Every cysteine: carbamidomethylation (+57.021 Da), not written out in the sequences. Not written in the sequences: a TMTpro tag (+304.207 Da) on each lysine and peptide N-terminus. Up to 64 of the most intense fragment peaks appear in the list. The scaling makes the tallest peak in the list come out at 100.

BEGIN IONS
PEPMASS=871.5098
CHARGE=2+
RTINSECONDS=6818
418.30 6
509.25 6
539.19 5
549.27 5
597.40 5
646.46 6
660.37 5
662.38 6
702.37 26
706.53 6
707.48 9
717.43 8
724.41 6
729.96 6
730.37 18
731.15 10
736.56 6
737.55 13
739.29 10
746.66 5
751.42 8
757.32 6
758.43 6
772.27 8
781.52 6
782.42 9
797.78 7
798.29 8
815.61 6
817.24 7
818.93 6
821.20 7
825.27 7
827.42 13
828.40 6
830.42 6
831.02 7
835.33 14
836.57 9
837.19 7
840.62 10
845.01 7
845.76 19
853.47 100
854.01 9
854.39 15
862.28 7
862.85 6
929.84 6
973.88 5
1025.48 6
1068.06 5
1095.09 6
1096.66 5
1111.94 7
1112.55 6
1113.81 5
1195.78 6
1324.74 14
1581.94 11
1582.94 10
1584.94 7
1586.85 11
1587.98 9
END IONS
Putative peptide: IEVALTYVFGIGR
Estimated confidence: 0.90
Chemical formula: C76[13C]7H133N17[15N]2O21 | Theoretical neutral mass: 1741.0099 Da | Share of listed intensity explained: 10% | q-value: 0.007 | Source protein: Small ribosomal subunit protein uS13 (rpsM, A0A291QE42) | Location: 15-27 | Species: Streptomyces formicae
Peak identities:
- y5, 549.27
- y9, 1025.48
- y10 +A, 1096.66
- y11 +V, 1195.78
- y12 +E, 1324.74
- b1 +I, 418.30
- b3 +EV, 646.46
- b4 +A, 717.43
- b5 +L, 830.42

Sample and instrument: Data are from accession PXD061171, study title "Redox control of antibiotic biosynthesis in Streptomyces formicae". This one is from Streptomyces formicae. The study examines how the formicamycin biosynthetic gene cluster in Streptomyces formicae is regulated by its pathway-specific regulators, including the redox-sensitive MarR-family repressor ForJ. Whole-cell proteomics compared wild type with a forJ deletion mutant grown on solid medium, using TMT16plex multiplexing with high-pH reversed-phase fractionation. Recorded for this sample: material: whole-cell biomass; medium: SFM agar; time: 5 days growth. Protease: trypsin. Acquired on Orbitrap Eclipse with CID. Fragments were measured at unit resolution, so match them within 0.5 m/z.